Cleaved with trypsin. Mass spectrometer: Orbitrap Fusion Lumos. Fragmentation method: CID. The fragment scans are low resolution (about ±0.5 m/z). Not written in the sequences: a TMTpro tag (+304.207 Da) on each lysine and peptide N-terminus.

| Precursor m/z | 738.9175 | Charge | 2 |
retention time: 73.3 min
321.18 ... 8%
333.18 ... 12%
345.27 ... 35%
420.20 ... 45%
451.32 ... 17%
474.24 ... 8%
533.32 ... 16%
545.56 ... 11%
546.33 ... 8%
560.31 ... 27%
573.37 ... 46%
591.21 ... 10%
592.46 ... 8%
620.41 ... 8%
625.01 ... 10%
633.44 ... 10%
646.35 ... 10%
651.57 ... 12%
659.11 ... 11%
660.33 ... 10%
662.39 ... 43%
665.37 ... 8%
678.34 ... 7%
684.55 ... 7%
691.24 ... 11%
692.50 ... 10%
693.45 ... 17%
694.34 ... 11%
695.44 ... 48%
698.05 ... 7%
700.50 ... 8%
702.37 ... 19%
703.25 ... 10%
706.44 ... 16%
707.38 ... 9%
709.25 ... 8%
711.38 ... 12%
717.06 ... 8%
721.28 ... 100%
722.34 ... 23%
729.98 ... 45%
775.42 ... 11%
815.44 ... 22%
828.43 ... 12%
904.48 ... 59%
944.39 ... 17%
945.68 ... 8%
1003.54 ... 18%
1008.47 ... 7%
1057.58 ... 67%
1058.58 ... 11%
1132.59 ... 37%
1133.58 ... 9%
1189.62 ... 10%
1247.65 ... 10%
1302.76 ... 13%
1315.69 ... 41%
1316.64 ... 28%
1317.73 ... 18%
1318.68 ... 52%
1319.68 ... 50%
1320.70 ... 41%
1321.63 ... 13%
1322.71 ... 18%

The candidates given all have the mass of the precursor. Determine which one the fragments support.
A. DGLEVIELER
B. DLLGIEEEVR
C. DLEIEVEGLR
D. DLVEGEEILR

Answer: C, DLEIEVEGLR.

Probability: 0.99
Annotation:
345.27,y3
420.20,b1
474.24,y4
533.32,b2
573.37,y5
662.39,b3
684.55,y6-H2O
702.37,y6
703.25,y6 13C
729.98,precursor-H2O(2+)
775.42,b4
815.44,y7
904.48,b5
944.39,y8
1003.54,b6
1057.58,y9
1058.58,y9 13C
1132.59,b7
1133.58,b7 13C
1189.62,b8
1302.76,b9